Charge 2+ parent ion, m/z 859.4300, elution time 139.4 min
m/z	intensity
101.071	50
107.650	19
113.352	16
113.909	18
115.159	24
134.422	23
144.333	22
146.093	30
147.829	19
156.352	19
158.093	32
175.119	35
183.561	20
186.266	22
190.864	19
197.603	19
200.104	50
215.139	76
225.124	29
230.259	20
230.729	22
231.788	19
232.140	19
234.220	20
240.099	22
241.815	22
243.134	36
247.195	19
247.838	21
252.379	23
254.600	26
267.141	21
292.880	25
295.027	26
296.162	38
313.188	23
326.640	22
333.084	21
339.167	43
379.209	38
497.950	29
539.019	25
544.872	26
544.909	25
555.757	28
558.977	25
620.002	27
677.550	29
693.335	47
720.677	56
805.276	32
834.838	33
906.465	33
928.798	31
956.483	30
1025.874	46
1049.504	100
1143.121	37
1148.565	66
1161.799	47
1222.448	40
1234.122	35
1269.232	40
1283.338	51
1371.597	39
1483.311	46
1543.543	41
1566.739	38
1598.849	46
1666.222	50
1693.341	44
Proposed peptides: {"ELAQQVQEVANEFGR": "almost certain"}
Chemical formula: C73H116N22O26 | Calculated mass: 1716.8431 Da | Intensity explained: 25% | Bonds covered: 7 of 14 | Neutral mass: 1716.845 Da
Peak labels: {"y9": 1049.50, "a2": 215.14, "y10": 1148.57, "imm Q": 101.07, "y6": 693.34, "b3-H2O": 296.16, "y3": 379.21, "b2": 243.13, "y1": 175.12, "y1-NH3": 158.09, "b2-H2O": 225.12, "internal-LAQ": 313.19, "y2": 232.14}

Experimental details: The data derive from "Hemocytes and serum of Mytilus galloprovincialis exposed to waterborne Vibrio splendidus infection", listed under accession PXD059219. The sample material stems from Mytilus galloprovincialis. Experimental condition: run type: fraction series; material: hemocytes; tmt mix: 5 control and 5 Vibrio splendidus infected pools; fraction: high pH fraction 1. Protease used: trypsin. Tandem mass spectra were obtained on LTQ Orbitrap Elite.